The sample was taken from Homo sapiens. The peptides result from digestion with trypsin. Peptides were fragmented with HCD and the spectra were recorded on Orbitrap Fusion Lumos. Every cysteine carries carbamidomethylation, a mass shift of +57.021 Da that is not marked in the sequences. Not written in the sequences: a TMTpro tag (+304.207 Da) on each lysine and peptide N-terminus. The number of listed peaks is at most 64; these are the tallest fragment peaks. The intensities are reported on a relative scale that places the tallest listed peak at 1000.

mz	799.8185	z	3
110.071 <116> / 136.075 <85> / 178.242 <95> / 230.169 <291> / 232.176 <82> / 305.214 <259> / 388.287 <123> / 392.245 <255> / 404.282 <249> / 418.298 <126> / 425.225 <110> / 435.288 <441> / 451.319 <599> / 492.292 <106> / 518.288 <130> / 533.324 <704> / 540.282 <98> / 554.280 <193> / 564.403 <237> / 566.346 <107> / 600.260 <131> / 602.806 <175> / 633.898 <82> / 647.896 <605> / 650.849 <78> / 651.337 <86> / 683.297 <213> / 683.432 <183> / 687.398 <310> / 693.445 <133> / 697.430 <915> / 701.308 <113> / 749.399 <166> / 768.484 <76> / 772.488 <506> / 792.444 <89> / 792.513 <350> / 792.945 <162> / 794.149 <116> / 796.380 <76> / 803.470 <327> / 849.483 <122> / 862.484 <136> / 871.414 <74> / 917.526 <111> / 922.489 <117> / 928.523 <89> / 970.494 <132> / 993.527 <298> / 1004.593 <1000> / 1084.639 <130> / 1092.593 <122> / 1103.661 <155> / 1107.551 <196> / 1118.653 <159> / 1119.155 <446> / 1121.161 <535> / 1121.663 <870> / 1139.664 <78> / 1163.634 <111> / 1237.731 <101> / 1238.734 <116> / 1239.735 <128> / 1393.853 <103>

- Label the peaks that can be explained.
    305.214 cleaved tag
  404.282 b1
  451.319 y1
  533.324 b2
  554.280 internal PDVEL
  564.403 y2
  647.896 b6++
  693.445 y3
  697.430 b7++
  749.399 b4
  768.484 y8++
  792.513 y4
  794.149 precursor-NH3+++
  803.470 b9++
  862.484 b5
  917.526 b11++
  1004.593 y6
  1103.661 y7
  1393.853 b7

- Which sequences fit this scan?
  VESEIKVPDVELK [99%]

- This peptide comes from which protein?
  Neuroblast differentiation-associated protein AHNAK (AHNAK, Q09666), residues 843 to 855.

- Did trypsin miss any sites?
  Total missed: 1 (after K6).

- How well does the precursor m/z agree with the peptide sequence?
  Against the calculated m/z of 799.8189, the error is -0.5 ppm.